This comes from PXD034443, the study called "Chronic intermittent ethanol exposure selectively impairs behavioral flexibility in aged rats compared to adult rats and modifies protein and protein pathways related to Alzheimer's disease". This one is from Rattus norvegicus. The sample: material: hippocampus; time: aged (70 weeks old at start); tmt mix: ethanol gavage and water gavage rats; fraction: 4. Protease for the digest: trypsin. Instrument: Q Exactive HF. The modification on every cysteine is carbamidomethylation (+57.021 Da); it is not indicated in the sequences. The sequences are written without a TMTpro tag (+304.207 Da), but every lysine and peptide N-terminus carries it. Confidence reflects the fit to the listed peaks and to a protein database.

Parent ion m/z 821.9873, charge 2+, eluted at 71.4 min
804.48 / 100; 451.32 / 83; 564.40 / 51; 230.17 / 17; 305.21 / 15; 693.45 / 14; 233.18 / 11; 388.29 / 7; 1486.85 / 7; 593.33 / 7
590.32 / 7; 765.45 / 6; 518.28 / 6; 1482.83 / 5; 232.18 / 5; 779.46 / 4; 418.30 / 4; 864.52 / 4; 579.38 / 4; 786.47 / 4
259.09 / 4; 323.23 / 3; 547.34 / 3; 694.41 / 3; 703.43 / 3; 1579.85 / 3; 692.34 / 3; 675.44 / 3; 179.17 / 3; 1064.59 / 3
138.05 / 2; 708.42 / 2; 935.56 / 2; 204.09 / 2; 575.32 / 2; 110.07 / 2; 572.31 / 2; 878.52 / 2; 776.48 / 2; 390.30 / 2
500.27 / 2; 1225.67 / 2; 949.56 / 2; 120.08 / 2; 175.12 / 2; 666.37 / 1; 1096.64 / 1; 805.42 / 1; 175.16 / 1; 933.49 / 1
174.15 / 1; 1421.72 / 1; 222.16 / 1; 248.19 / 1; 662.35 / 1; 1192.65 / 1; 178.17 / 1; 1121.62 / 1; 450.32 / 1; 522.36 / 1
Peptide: IEFAVAEGAK
Match probability: 99%
Modifications: only the fixed ones | Mass error: +0.8 ppm | Matched intensity: 34% | Bond coverage: 9 of 9 | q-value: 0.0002 | Source protein: Serine/threonine-protein kinase N2 (Pkn2, O08874) | Protein's organism: Rattus norvegicus | Measured neutral mass: 1641.960 Da | Stretches of unproven order: none
Ions assigned:
451.32 y1
305.21 tag ion
765.45 b4
779.46 y5
418.30 b1
864.52 b5
579.38 y3
547.34 b2
694.41 b3
1064.59 b7
708.42 y4
935.56 b6
878.52 y6
390.30 a1
1225.67 y9
949.56 y7
120.08 imm F
1096.64 y8
1192.65 b9
1121.62 b8
522.36 y2